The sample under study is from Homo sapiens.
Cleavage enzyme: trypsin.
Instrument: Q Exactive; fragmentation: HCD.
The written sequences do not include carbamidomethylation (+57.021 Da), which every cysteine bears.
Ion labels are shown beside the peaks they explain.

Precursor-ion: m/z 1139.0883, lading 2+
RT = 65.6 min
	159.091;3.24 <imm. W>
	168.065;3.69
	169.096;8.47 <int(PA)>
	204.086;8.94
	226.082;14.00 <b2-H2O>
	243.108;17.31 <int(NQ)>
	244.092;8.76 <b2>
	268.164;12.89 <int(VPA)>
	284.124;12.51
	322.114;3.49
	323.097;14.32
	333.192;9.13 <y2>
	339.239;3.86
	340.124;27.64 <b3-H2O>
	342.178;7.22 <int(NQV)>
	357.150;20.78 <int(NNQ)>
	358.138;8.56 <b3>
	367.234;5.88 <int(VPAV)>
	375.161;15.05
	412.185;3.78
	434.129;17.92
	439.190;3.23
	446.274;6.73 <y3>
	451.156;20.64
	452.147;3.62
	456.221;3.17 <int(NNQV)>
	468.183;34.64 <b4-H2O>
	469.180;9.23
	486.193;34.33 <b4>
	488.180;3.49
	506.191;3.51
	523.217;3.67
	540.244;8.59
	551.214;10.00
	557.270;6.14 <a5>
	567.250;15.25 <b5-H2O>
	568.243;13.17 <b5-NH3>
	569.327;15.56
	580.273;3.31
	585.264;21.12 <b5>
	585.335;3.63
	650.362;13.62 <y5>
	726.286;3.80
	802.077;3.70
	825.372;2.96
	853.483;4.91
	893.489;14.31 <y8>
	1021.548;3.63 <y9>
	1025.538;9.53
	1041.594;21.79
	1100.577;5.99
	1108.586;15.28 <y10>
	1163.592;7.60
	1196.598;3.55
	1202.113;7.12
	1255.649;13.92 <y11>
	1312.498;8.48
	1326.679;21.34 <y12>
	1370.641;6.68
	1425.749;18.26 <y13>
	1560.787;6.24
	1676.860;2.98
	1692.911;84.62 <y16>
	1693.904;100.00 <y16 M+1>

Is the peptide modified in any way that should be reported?
No, none to report.

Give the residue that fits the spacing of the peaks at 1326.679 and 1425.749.
Here the gap is 99.070, a match for valine (V) with its residue mass of 99.068.

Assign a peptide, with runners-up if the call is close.
ENNQVPAVVAFSQGSVGFLWK
Chance of being right: 0.99

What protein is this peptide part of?
Nidogen-1 (NID1, P14543), residues 211 to 231.

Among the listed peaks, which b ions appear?
b2, b3, b4 and b5.

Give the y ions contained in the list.
y2, y3, y5, y8, y9, y10, y11, y12, y13 and y16.

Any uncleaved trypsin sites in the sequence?
Zero missed sites.